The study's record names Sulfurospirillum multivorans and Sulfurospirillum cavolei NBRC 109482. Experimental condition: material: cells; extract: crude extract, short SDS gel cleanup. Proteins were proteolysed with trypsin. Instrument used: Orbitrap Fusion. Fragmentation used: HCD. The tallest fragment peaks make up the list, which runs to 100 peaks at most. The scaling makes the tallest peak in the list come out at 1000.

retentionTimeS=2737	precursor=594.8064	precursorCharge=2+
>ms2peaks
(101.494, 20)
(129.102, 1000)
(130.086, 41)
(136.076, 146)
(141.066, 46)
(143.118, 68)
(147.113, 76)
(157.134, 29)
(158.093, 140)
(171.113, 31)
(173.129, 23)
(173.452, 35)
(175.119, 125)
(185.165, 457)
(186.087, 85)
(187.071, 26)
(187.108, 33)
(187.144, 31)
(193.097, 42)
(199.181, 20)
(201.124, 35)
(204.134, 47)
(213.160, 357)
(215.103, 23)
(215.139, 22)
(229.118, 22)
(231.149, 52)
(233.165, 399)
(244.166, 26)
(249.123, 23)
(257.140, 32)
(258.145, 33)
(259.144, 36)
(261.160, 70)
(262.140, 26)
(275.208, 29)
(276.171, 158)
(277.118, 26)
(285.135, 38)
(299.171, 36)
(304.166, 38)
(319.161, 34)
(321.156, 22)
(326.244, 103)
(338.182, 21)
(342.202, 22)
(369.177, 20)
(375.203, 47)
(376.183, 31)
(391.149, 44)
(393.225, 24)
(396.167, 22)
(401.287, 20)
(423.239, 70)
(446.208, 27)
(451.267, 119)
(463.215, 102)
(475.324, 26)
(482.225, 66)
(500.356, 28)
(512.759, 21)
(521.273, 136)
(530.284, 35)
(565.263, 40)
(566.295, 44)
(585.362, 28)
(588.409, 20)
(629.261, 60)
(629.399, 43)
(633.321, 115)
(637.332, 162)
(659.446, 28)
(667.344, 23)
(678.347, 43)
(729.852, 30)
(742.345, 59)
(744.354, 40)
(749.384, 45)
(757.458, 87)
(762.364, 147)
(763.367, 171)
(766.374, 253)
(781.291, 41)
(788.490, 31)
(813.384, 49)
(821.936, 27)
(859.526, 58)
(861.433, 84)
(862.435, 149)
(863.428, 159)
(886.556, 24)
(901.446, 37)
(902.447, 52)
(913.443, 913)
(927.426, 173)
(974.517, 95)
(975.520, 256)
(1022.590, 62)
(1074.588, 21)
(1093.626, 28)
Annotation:
175.12  y1 +R
338.18  y2 +Y
451.27  y3 +I
566.30  y4 +D
637.33  y5 +A
766.37  y6 +E
913.44  y7 +F
521.27  y8(2+) +K
276.17  b2 +FK
423.24  b3 +F
158.09  y1-NH3
321.16  y2-NH3
512.76  y8-NH3(2+)
259.14  b2-NH3
136.08  immonium Y
Potential peptides: {"FKFEADIYR": 0.99}
Mods: none
Theoretical neutral mass: 1187.5975 Da
Bond coverage: 8 of 8
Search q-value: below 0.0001
Observed mass: 1187.598 Da
Order not fixed by the main ion series: none
Probable second peptide in the scan: LVLVEGISNDK (2+, m/z 593.84): y1 147.11, b2 213.16, y2 262.14, b3 326.24, y3 376.18, y4 463.22, y6 633.32, y7 762.36, y8 861.43, y9 974.52